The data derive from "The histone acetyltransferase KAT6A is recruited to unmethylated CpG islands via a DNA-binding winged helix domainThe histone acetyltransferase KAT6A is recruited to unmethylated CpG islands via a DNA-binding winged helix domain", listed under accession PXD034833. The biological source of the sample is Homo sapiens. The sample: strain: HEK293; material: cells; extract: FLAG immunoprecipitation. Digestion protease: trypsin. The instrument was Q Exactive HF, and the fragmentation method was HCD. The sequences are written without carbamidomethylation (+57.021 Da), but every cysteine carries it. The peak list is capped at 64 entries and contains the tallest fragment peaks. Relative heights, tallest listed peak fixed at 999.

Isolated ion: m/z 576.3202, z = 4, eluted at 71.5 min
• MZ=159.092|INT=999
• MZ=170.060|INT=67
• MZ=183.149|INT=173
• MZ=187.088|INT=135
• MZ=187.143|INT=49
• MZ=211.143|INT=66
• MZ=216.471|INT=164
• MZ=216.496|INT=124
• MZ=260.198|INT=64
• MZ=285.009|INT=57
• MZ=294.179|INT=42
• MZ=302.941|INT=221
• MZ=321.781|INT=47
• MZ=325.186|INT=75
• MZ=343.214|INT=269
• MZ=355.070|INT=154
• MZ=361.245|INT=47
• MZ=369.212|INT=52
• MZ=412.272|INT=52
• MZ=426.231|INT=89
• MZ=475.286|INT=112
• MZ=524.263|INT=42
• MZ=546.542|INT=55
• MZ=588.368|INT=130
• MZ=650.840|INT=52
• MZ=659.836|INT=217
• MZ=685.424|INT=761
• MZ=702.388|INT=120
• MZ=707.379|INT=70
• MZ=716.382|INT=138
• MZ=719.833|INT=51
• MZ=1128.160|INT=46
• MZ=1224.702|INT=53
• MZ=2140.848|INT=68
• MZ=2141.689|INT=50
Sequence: GGMRKFICPLTGLWPINTLK (prob. 90%)
Chemical formula: C106H172N28O25S2; Calculated monoisotopic mass: 2301.2490 Da; Explained intensity: 68%; Bond coverage: 8 of 19; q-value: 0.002; Measured neutral mass: 2301.252 Da; Residues the ladder does not order: G1-P9, L10-G12, L19-K20
Fragment assignments:
260.20,y2
361.25,y3
475.29,y4
588.37,y5
685.42,y6
343.21,y6²⁺
524.26,b9²⁺
659.84,b12²⁺
716.38,b13²⁺
650.84,b12-H2O²⁺
707.38,b13-H2O²⁺
183.15,internal PL-CO
211.14,internal PL
325.19,internal PIN
369.21,internal PLTG
426.23,internal PINT
159.09,W immonium